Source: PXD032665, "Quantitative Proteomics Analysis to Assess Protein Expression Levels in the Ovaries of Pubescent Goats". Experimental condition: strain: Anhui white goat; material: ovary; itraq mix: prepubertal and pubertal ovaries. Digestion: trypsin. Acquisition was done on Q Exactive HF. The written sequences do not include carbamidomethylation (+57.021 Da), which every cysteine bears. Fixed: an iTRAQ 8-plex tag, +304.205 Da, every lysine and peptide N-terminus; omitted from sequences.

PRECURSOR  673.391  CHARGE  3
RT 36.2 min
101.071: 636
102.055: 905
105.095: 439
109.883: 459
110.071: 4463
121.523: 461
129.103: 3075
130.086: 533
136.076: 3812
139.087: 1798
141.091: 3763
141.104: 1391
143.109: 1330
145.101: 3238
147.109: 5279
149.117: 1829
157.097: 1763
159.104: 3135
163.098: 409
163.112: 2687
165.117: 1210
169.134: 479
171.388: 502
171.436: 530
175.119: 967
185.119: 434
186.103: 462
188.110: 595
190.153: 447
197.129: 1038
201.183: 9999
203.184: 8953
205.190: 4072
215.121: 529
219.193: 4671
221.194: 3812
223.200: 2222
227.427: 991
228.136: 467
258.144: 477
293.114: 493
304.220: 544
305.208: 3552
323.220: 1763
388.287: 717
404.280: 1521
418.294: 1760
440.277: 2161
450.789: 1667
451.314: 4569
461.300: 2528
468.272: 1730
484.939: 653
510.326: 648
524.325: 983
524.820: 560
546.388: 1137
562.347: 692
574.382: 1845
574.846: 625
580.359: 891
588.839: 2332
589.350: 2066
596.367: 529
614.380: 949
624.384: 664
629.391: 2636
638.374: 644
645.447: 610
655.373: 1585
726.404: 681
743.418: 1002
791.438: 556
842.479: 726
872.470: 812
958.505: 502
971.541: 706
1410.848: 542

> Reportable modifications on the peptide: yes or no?
The answer is no.

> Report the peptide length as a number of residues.
8 residues.

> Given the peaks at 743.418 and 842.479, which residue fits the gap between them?
They sit 99.061 apart, and that matches valine (V) (residue mass 99.068).

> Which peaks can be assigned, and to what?
m/z 102.055: immonium E
m/z 136.076: immonium Y
m/z 305.208: intact tag
m/z 440.277: a1+
m/z 450.789: b2++
m/z 451.314: y1+
m/z 468.272: b1+
m/z 524.325: b3++
m/z 562.347: y2-H2O+
m/z 580.359: y2+
m/z 588.839: b4++
m/z 638.374: b5++
m/z 726.404: y3-NH3+
m/z 743.418: y3+
m/z 842.479: y4+
m/z 971.541: y5+

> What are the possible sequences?
YKFEVYEK
Estimated confidence: near certain, 99%